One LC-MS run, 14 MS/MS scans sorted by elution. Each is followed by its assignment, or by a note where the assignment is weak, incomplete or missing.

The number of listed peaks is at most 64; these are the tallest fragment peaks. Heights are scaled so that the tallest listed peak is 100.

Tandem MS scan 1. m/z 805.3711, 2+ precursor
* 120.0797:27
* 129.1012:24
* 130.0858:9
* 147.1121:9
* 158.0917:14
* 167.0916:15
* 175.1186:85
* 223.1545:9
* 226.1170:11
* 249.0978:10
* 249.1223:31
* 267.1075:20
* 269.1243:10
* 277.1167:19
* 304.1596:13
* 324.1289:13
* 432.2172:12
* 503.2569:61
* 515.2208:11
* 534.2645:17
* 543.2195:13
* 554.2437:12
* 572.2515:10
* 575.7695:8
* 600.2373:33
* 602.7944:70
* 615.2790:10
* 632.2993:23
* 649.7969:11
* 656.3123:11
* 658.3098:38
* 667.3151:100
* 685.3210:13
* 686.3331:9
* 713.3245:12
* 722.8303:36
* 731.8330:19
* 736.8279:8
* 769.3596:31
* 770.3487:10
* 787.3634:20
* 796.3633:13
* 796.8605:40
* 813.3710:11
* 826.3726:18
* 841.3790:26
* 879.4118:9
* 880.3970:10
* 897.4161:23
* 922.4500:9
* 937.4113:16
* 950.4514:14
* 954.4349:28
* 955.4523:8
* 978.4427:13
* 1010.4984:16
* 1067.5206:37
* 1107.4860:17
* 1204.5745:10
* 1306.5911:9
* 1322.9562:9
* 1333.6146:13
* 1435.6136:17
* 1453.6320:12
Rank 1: FEEH(+57.02)LQHEAQER, toss-up, 40%; alternatively FEEHLQH(+57.02)EAQER, long shot, 5%; alternatively something unlisted, toss-up, 55%
Positional isomers that this scan does not fully resolve.
Interpreted peaks (top candidate): imm. F = 120.0797; y1-NH3+ = 158.0917; y1+ = 175.1186; internal HE-H2O = 249.0978; a2+ = 249.1223; internal HE = 267.1075; b2+ = 277.1167; y2+ = 304.1596; internal EH(+57.02) = 324.1289; y3+ = 432.2172; y4+ = 503.2569; b8++ = 554.2437; b4+ = 600.2373; y9++ = 602.7944; y5-NH3+ = 615.2790; y5+ = 632.2993; y10-H2O++ = 658.3098; y10++ = 667.3151; b5+ = 713.3245; y11-H2O++ = 722.8303; y11++ = 731.8330; y6+ = 769.3596; parent-H2O++ = 796.3633; parent-NH3++ = 796.8605; b6+ = 841.3790; y7-H2O+ = 879.4118; y7-NH3+ = 880.3970; y7+ = 897.4161; a7+ = 950.4514; b7+ = 978.4427; y8+ = 1010.4984; b8+ = 1107.4860; y9+ = 1204.5745; b10+ = 1306.5911; y10+ = 1333.6146; b11+ = 1435.6136

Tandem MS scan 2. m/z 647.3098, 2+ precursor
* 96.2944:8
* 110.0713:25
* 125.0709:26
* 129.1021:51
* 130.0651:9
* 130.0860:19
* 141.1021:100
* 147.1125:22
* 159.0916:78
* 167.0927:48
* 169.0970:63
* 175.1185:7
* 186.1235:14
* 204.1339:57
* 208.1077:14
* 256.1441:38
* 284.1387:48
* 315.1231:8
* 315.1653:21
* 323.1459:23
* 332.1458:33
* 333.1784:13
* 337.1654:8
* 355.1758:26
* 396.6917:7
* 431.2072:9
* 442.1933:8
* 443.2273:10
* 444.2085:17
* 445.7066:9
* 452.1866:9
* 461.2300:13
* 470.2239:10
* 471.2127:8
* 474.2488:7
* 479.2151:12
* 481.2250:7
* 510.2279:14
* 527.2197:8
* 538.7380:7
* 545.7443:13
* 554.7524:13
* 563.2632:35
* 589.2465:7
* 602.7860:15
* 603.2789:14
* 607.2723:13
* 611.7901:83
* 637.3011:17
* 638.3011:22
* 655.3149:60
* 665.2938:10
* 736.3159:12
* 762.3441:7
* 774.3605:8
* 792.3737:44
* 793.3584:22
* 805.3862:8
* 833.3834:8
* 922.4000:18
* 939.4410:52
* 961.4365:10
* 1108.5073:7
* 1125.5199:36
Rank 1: APWFHH(+57.02)QEGK, likely, 75%; alternatively something unlisted, long shot, 25%
Interpreted peaks: imm. H = 110.0713; y1-H2O+ = 129.1021; y1-NH3+ = 130.0860; a2+ = 141.1021; y1+ = 147.1125; imm. W = 159.0916; b2+ = 169.0970; y2-H2O+ = 186.1235; y2+ = 204.1339; internal PW-CO = 256.1441; internal PW = 284.1387; y3-H2O+ = 315.1653; internal H(+57.02)Q = 323.1459; internal HH(+57.02) = 332.1458; y3+ = 333.1784; b3-H2O+ = 337.1654; b3+ = 355.1758; y6++ = 396.6917; internal PWF = 431.2072; y4-H2O+ = 443.2273; y4-NH3+ = 444.2085; internal H(+57.02)QE = 452.1866; y4+ = 461.2300; y7++ = 470.2239; internal WFH = 471.2127; internal FHH(+57.02) = 479.2151; b7++ = 481.2250; b8++ = 545.7443; y8-NH3++ = 554.7524; y8++ = 563.2632; internal HH(+57.02)QE = 589.2465; y9-H2O++ = 602.7860; y9-NH3++ = 603.2789; internal FHH(+57.02)Q = 607.2723; y9++ = 611.7901; y5-H2O+ = 637.3011; parent-H2O++ = 638.3011; y5+ = 655.3149; internal WFHH(+57.02) = 665.2938; internal PWFHH(+57.02) = 762.3441; y6-H2O+ = 774.3605; y6+ = 792.3737; a6+ = 805.3862; b6+ = 833.3834; y7+ = 939.4410; b7+ = 961.4365; y8+ = 1125.5199

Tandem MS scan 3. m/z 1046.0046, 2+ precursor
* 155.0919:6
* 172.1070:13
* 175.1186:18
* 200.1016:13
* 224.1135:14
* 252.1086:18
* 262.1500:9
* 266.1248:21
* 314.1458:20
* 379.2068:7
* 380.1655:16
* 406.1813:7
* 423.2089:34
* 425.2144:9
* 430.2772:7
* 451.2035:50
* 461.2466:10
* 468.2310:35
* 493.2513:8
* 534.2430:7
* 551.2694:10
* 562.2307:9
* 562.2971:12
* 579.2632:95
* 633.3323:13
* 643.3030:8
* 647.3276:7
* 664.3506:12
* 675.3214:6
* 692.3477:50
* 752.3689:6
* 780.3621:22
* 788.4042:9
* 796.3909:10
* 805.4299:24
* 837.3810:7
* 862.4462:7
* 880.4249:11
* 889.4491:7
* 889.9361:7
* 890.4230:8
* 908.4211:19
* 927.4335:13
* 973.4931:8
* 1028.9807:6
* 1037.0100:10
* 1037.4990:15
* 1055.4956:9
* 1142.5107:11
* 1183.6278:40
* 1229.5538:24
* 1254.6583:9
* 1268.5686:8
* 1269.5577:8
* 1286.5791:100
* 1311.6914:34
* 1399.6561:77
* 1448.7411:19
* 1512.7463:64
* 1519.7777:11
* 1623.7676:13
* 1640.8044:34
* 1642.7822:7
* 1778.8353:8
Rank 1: (+57.02)-AANHQIIGSSQMYATAQSR, likely, 75%; alternatively something unlisted, long shot, 25%
Interpreted peaks: a2+ = 172.1070; y1+ = 175.1186; b2+ = 200.1016; internal NH-CO = 224.1135; internal NH = 252.1086; y2+ = 262.1500; internal HQ = 266.1248; b3+ = 314.1458; internal HQI = 379.2068; internal NHQ = 380.1655; a4+ = 423.2089; b4+ = 451.2035; y4+ = 461.2466; internal NHQI = 493.2513; a5+ = 551.2694; b5-NH3+ = 562.2307; y5+ = 562.2971; b5+ = 579.2632; y6+ = 633.3323; a6+ = 664.3506; b6-NH3+ = 675.3214; b6+ = 692.3477; b7-NH3+ = 788.4042; y7+ = 796.3909; b7+ = 805.4299; b8+ = 862.4462; y16-H2O++ = 880.4249; y8+ = 927.4335; parent-H2O++ = 1037.0100; parent-NH3++ = 1037.4990; y9+ = 1055.4956; y10+ = 1142.5107; y11+ = 1229.5538; y12-H2O+ = 1268.5686; y12-NH3+ = 1269.5577; y12+ = 1286.5791; y13+ = 1399.6561; y14+ = 1512.7463; y15-NH3+ = 1623.7676; y15+ = 1640.8044

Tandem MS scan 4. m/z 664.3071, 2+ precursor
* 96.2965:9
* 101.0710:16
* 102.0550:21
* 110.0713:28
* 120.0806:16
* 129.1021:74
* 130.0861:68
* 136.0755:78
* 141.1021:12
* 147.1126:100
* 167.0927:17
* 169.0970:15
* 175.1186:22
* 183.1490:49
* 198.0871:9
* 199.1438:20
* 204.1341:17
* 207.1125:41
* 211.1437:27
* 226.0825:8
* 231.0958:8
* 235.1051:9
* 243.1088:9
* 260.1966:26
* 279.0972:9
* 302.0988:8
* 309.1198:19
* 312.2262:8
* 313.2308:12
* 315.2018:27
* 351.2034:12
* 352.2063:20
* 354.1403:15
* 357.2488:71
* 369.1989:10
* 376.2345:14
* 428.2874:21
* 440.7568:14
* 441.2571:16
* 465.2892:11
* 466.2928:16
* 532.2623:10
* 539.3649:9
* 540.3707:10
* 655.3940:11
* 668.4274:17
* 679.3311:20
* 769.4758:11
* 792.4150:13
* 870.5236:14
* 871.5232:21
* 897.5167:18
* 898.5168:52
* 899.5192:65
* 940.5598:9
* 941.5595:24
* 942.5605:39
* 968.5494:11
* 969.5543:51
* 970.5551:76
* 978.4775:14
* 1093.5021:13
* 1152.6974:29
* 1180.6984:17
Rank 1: AYDGEIFYH(+57.02)R, likely, 75%; alternatively something unlisted, long shot, 25%
Interpreted peaks: imm. E = 102.0550; imm. H = 110.0713; imm. F = 120.0806; imm. Y = 136.0755; y1+ = 175.1186; a2+ = 207.1125; b2+ = 235.1051; y2+ = 369.1989; y3+ = 532.2623; y4+ = 679.3311; y5+ = 792.4150; y7+ = 978.4775; y8+ = 1093.5021

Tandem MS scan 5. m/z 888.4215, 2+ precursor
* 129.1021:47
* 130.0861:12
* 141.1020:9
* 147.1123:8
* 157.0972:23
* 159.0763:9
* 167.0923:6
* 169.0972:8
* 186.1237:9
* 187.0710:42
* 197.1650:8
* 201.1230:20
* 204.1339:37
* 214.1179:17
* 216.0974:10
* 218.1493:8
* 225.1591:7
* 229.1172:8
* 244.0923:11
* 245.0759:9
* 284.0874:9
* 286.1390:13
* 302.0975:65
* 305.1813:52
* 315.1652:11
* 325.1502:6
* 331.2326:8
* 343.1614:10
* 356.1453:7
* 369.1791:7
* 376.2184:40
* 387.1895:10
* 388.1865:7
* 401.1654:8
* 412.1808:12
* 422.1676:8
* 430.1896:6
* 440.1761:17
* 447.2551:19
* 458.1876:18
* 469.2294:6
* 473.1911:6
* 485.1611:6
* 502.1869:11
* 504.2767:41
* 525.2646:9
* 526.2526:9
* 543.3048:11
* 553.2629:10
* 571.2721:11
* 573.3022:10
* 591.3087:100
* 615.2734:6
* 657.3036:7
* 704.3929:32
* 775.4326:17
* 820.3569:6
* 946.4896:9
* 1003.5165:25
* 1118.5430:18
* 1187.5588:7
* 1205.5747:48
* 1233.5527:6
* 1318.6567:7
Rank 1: no confident match

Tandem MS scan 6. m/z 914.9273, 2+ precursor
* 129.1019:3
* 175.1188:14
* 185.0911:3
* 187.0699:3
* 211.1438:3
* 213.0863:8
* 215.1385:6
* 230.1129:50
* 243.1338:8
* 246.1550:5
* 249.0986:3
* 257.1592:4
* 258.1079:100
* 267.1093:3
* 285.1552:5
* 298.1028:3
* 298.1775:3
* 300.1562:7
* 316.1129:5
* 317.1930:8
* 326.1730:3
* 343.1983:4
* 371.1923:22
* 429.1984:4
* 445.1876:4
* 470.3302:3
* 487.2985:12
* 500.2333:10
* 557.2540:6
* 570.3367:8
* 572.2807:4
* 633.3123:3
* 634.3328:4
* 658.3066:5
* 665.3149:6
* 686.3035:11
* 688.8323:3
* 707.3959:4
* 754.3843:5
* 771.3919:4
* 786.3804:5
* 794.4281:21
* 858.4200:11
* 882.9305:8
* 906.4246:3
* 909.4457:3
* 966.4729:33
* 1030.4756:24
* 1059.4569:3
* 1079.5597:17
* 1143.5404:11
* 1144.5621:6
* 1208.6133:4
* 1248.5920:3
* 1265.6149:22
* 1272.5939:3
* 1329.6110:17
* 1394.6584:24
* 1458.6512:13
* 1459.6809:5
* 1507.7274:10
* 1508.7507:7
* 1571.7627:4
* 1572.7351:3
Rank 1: (+57.02)-AEIEGEIGDSHM(+15.99)GLAAR, likely, 70%; alternatively something unlisted, long shot, 30%
Interpreted peaks: y1+ = 175.1188; internal EG = 187.0699; internal EI-CO = 215.1385; a2+ = 230.1129; internal EI = 243.1338; y2+ = 246.1550; b2+ = 258.1079; internal EGE-H2O = 298.1028; internal IEG = 300.1562; internal EGE = 316.1129; y3+ = 317.1930; a3+ = 343.1983; b3+ = 371.1923; internal EIEG = 429.1984; y5+ = 487.2985; b4+ = 500.2333; b5+ = 557.2540; y6-CH4SO+ = 570.3367; y11++ = 572.2807; y13-CH4SO++ = 633.3123; y6+ = 634.3328; a6+ = 658.3066; y13++ = 665.3149; b6+ = 686.3035; y7-CH4SO+ = 707.3959; y7+ = 771.3919; y15++ = 786.3804; y8-CH4SO+ = 794.4281; y8+ = 858.4200; parent-CH4SO++ = 882.9305; parent-NH3++ = 906.4246; y9-CH4SO+ = 909.4457; y10-CH4SO+ = 966.4729; y10+ = 1030.4756; y11-CH4SO+ = 1079.5597; y11+ = 1143.5404; y13-CH4SO+ = 1265.6149; y12+ = 1272.5939; y13+ = 1329.6110; y14-CH4SO+ = 1394.6584; y14+ = 1458.6512; y15+ = 1571.7627

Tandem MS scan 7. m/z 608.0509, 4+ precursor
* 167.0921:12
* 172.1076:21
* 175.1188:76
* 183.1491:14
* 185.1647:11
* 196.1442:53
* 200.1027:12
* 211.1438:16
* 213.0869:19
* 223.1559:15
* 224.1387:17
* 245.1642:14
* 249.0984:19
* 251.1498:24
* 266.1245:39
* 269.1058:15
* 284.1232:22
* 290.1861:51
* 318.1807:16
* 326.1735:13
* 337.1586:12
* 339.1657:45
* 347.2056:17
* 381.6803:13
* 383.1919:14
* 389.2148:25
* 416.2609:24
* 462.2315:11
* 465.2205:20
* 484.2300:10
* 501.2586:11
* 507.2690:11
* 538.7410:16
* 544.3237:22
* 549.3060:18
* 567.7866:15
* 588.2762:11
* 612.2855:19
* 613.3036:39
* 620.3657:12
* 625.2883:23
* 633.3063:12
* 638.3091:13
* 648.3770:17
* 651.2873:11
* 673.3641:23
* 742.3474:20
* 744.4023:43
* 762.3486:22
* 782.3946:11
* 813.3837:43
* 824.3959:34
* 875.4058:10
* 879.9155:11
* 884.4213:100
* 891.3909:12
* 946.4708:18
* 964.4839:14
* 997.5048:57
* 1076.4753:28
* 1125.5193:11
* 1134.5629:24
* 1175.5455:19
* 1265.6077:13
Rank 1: (+57.02)-IFAQHQPDAVMHLAAESHVDR, likely, 70%; alternatively something unlisted, long shot, 30%
Interpreted peaks: internal AQ-CO = 172.1076; y1+ = 175.1188; internal AQ = 200.1027; internal PD = 213.0869; internal HL-CO = 223.1559; internal HL = 251.1498; internal QH = 266.1245; internal MH = 269.1058; internal PDA = 284.1232; a2+ = 290.1861; b2+ = 318.1807; internal AQH = 337.1586; internal PDAV = 383.1919; b3+ = 389.2148; internal AQHQ = 465.2205; internal FAQH = 484.2300; y10++ = 567.7866; y5+ = 613.3036; y11++ = 633.3063; y17+++ = 638.3091; internal PDAVMH = 651.2873; y6+ = 742.3474; b6+ = 782.3946; y7+ = 813.3837; y15++ = 824.3959; y16-NH3++ = 879.9155; y8+ = 884.4213; y9+ = 997.5048; y10+ = 1134.5629; y11+ = 1265.6077

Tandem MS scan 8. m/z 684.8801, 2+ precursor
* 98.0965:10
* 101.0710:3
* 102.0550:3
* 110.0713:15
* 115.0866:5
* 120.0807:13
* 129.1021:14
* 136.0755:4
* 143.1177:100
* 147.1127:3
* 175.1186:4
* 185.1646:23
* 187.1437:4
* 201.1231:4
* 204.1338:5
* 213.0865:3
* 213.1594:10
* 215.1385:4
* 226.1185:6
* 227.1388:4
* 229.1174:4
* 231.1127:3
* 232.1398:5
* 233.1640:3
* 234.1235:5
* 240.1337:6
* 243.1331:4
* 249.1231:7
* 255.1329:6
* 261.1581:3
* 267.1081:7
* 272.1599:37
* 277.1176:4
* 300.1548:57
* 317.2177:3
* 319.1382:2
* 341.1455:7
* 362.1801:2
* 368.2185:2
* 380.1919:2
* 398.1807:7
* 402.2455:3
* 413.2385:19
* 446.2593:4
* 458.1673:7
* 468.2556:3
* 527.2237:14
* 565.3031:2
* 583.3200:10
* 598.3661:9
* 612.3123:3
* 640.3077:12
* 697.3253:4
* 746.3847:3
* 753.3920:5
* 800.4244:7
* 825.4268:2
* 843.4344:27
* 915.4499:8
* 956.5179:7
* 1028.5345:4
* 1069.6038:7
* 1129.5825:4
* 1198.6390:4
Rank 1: (+57.02)-IELLPYHELGK, very likely, 85%; alternatively something unlisted, long shot, 15%
Interpreted peaks: imm. E = 102.0550; imm. H = 110.0713; y1-H2O+ = 129.1021; imm. Y = 136.0755; a1+ = 143.1177; y1+ = 147.1127; y2+ = 204.1338; internal EL-CO = 215.1385; internal EL = 243.1331; internal HE = 267.1081; a2+ = 272.1599; b2+ = 300.1548; y3+ = 317.2177; internal HEL-H2O = 362.1801; internal HEL = 380.1919; internal PYH = 398.1807; b3+ = 413.2385; y4+ = 446.2593; internal PYHE = 527.2237; y5-H2O+ = 565.3031; y5+ = 583.3200; internal PYHEL = 640.3077; internal PYHELG = 697.3253; y6+ = 746.3847; y7-H2O+ = 825.4268; y7+ = 843.4344; y8+ = 956.5179; y9+ = 1069.6038; y10+ = 1198.6390

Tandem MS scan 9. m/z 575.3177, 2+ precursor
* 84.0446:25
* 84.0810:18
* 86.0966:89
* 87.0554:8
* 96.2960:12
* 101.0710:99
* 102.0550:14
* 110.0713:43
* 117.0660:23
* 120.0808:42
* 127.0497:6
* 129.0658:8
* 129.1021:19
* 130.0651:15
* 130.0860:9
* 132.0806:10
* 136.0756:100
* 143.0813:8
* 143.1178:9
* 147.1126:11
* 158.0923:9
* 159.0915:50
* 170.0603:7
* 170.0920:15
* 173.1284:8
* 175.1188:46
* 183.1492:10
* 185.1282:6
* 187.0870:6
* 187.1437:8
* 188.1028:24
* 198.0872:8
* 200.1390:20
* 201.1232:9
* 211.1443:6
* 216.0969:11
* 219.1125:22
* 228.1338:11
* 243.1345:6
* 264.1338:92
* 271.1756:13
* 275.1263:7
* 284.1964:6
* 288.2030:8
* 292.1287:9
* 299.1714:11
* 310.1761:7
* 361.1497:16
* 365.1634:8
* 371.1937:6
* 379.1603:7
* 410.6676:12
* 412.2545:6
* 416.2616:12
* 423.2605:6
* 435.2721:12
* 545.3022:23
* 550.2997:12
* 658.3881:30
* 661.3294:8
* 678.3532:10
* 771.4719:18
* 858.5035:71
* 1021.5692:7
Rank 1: (+57.02)-AYSLLEQLR, very likely, 85%; alternatively something unlisted, long shot, 15%
Interpreted peaks: imm. E-H2O = 84.0446; imm. L/I = 86.0966; a1+ = 101.0710; imm. E = 102.0550; b1+ = 129.0658; imm. Y = 136.0756; y1-NH3+ = 158.0923; internal SL-CO = 173.1284; y1+ = 175.1188; internal SL = 201.1232; internal LE = 243.1345; a2+ = 264.1338; y2-NH3+ = 271.1756; y2+ = 288.2030; b2+ = 292.1287; b3-H2O+ = 361.1497; internal LEQ = 371.1937; b3+ = 379.1603; y3+ = 416.2616; y4+ = 545.3022; y5+ = 658.3881; y6+ = 771.4719; y7+ = 858.5035; y8+ = 1021.5692

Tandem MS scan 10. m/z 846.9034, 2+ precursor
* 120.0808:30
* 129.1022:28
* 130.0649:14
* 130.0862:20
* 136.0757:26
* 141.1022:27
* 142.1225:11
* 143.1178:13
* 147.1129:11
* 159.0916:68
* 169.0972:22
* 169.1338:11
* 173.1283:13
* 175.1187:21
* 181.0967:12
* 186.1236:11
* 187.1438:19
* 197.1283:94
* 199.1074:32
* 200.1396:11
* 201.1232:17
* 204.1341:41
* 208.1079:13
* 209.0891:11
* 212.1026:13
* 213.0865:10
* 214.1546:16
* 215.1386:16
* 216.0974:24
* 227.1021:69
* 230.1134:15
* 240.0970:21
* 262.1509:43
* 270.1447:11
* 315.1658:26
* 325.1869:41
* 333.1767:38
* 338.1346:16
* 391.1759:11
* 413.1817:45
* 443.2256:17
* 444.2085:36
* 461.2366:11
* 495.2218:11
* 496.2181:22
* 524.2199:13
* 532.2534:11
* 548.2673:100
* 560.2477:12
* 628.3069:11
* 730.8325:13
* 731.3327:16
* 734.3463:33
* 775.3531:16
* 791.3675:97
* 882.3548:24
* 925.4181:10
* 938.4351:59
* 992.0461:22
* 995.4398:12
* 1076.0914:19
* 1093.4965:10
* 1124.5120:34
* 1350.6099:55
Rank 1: LTQPEWFGWSQE(+57.02)K, likely, 70%; alternatively LTQPEWFGWSQEK(+57.02), long shot, 5%; alternatively something unlisted, long shot, 25%
Positional isomers that this scan does not fully resolve.
Interpreted peaks (top candidate): imm. F = 120.0808; y1-H2O+ = 129.1022; y1-NH3+ = 130.0862; y1+ = 147.1129; imm. W = 159.0916; a2+ = 187.1438; b2-H2O+ = 197.1283; internal PE-CO = 199.1074; internal TQ-H2O = 212.1026; b2+ = 215.1386; internal SQ = 216.0974; internal PE = 227.1021; internal TQ = 230.1134; y2-H2O+ = 315.1658; b3-H2O+ = 325.1869; y2+ = 333.1767; internal WFG = 391.1759; internal PEW = 413.1817; y3-H2O+ = 443.2256; y3-NH3+ = 444.2085; y3+ = 461.2366; y4+ = 548.2673; internal PEWF = 560.2477; y11-H2O++ = 730.8325; y11-H2O++ M+1 = 731.3327; y5+ = 734.3463; y6+ = 791.3675; y7+ = 938.4351; y8+ = 1124.5120; y10+ = 1350.6099

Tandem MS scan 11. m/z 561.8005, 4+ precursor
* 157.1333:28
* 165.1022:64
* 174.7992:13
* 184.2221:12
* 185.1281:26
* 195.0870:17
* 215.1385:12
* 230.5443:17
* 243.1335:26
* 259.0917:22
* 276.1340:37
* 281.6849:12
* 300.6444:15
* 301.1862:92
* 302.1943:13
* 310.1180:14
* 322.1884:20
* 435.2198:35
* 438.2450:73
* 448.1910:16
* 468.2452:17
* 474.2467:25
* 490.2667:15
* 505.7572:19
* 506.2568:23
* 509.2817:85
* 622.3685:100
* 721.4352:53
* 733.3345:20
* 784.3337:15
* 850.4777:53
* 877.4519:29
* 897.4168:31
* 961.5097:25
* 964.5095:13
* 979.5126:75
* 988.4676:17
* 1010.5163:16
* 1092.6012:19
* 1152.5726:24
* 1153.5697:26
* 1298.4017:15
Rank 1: FQQAHN(+0.98)GILAAIEEVIAHGPK, very likely, 95%
Interpreted peaks: internal LA-CO = 157.1333; internal LA = 185.1281; internal HG = 195.0870; internal IE-CO = 215.1385; internal IE = 243.1335; internal EE = 259.0917; b2+ = 276.1340; y3+ = 301.1862; internal IAH = 322.1884; y4+ = 438.2450; y9++ = 490.2667; b9++ = 505.7572; b9++ M+1 = 506.2568; y5+ = 509.2817; y6+ = 622.3685; y7+ = 721.4352; b7+ = 784.3337; y8+ = 850.4777; b8+ = 897.4168; y9-H2O+ = 961.5097; y9+ = 979.5126; b9+ = 1010.5163; y10+ = 1092.6012; b11+ = 1152.5726; b11+ M+1 = 1153.5697

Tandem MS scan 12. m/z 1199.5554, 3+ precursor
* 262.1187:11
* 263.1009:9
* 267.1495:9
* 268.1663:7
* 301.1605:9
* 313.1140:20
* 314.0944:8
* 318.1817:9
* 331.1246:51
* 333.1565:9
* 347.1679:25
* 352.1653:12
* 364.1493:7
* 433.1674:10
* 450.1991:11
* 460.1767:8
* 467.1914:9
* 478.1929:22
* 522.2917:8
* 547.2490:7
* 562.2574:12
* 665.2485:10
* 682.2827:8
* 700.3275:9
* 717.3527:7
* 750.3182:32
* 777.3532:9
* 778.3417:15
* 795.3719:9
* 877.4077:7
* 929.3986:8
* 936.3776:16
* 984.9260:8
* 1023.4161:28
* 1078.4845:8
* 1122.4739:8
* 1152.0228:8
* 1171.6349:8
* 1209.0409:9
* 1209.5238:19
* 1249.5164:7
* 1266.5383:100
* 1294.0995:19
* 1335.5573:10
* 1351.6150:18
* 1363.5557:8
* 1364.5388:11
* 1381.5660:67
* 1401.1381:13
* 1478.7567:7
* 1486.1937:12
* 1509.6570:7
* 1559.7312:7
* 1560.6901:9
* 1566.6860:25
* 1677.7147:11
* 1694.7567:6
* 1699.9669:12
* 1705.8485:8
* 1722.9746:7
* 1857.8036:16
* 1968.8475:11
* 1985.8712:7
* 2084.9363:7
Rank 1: NTDFFGLVDGLNFAVQYQGKNGSVSGEGMTNN(+0.98)GR via the M+2 peak, very likely, 85%; alternatively something unlisted, long shot, 15%
Interpreted peaks: internal NF = 262.1187; internal DF = 263.1009; b3-H2O+ = 313.1140; b3-NH3+ = 314.0944; internal FGL = 318.1817; b3+ = 331.1246; internal NFA = 333.1565; y3+ = 347.1679; internal FFG = 352.1653; internal TDF = 364.1493; a4+ = 450.1991; internal DFFG = 467.1914; b4+ = 478.1929; y5+ = 562.2574; b6+ = 682.2827; y7+ = 750.3182; b7-H2O+ = 777.3532; b7-NH3+ = 778.3417; b7+ = 795.3719; b8-NH3+ = 877.4077; y9+ = 936.3776; y10+ = 1023.4161; y11+ = 1122.4739; y12+ = 1209.5238; y13-NH3+ = 1249.5164; y13+ = 1266.5383; y14-NH3+ = 1363.5557

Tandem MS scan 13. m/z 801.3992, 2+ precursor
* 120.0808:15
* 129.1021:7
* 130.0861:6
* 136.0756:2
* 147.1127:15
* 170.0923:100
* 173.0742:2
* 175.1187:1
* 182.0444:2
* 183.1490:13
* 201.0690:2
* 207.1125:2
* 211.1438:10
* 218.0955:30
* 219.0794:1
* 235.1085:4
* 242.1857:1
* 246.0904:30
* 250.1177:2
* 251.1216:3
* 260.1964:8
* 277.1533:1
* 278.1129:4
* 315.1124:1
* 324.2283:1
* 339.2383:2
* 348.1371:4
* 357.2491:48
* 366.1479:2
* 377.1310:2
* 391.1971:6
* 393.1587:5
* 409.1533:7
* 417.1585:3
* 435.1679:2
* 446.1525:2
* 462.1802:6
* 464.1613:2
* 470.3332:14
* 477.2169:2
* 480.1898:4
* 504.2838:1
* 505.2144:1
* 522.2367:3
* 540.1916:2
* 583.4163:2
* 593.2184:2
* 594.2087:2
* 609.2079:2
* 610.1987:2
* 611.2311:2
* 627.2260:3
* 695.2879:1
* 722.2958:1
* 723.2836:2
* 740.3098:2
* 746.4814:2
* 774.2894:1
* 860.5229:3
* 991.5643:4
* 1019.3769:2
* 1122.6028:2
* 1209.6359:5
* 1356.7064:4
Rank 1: (+57.02)-GMFSMMNYLLPLK, likely, 70%; alternatively something unlisted, long shot, 30%
Interpreted peaks: imm. F = 120.0808; y1-H2O+ = 129.1021; y1-NH3+ = 130.0861; imm. Y = 136.0756; y1+ = 147.1127; internal LP-CO = 183.1490; internal SM-H2O = 201.0690; internal FS-CO = 207.1125; internal LP = 211.1438; a2+ = 218.0955; internal SM = 219.0794; internal FS = 235.1085; y2-H2O+ = 242.1857; b2+ = 246.0904; internal NY-CO = 250.1177; y2+ = 260.1964; internal YL = 277.1533; internal NY = 278.1129; internal LLP = 324.2283; y3-H2O+ = 339.2383; internal MFS-H2O = 348.1371; y3+ = 357.2491; internal MFS = 366.1479; internal MMN = 377.1310; internal NYL = 391.1971; b3+ = 393.1587; internal MNY = 409.1533; b4-H2O+ = 462.1802; internal SMMN = 464.1613; y4+ = 470.3332; b4+ = 480.1898; internal NYLL = 504.2838; internal MNYL = 522.2367; internal MMNY = 540.1916; y5+ = 583.4163; b5-H2O+ = 593.2184; b5+ = 611.2311; y6+ = 746.4814; y7+ = 860.5229; y8+ = 991.5643; b8+ = 1019.3769; y9+ = 1122.6028; y10+ = 1209.6359; y11+ = 1356.7064

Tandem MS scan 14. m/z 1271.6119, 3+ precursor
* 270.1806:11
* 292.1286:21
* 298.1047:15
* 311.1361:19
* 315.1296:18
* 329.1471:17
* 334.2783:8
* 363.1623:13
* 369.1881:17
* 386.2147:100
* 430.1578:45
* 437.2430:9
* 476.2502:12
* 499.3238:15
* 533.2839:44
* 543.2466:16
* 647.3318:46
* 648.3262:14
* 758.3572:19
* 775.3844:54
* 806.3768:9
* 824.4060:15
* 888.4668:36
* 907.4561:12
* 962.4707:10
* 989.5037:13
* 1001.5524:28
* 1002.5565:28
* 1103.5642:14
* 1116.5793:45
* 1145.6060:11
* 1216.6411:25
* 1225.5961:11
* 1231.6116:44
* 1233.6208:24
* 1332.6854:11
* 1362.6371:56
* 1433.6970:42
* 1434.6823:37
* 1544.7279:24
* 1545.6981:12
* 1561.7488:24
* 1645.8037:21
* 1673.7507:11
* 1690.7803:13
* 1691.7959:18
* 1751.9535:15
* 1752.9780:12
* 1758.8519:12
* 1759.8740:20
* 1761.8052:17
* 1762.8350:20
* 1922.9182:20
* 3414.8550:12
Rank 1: NEADLPLVHWGVQDALYQAEQAMDDLLQNFPNR via the M+2 peak, very likely, 95%
Interpreted peaks: internal YQ = 292.1286; b3-NH3+ = 298.1047; internal QAE-H2O = 311.1361; b3+ = 315.1296; internal QAE = 329.1471; y3-NH3+ = 369.1881; y3+ = 386.2147; b4+ = 430.1578; internal ALYQ = 476.2502; y4+ = 533.2839; b5+ = 543.2466; y5+ = 647.3318; y6-NH3+ = 758.3572; y6+ = 775.3844; y7+ = 888.4668; b9+ = 989.5037; y8+ = 1001.5524; y8+ M+1 = 1002.5565; y9+ = 1116.5793; y10+ = 1231.6116; y11+ = 1362.6371; y12+ = 1433.6970; y13-NH3+ = 1544.7279; y13+ = 1561.7488; b15+ = 1645.8037; y14-NH3+ = 1673.7507; y14+ = 1690.7803; y14+ M+1 = 1691.7959; b16+ = 1758.8519; y15+ = 1761.8052

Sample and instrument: Source organism: Escherichia coli. Enzyme used for proteolysis: trypsin. Instrument and fragmentation method: Q Exactive, HCD.